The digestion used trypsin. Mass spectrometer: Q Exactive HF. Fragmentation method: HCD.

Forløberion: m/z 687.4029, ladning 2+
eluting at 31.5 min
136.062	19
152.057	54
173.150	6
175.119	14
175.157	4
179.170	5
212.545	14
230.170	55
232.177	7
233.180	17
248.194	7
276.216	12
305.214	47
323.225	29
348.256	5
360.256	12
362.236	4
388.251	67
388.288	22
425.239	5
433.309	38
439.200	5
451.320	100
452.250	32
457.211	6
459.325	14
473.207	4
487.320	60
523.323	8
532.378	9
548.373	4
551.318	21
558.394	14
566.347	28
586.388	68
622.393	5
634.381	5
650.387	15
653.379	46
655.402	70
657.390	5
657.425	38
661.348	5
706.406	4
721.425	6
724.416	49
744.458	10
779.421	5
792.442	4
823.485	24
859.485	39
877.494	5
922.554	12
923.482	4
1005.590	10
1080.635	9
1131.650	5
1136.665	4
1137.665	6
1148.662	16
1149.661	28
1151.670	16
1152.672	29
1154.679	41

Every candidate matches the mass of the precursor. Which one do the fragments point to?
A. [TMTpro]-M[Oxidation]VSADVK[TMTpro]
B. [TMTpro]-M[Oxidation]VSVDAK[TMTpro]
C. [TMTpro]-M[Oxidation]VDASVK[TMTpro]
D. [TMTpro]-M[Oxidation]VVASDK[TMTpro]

D: [TMTpro]-M[Oxidation]VVASDK[TMTpro]. Matched fragment ions of the b and y series: 6 for A, 6 for B, 6 for C and 11 for D.

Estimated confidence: high
Fragment annotation: 305.214: tag ion | 433.309: y1-H2O+ | 451.320: y1+ | 452.250: b1+ | 487.320: b2-CH4SO+ | 523.323: a2+ | 551.318: b2+ | 566.347: y2+ | 586.388: b3-CH4SO+ | 622.393: a3+ | 650.387: b3+ | 653.379: y3+ | 655.402: p-CH4SO++ | 657.425: b4-CH4SO+ | 706.406: y4-H2O+ | 721.425: b4+ | 724.416: y4+ | 744.458: b5-CH4SO+ | 823.485: y5+ | 859.485: b6-CH4SO+ | 922.554: y6+ | 923.482: b6+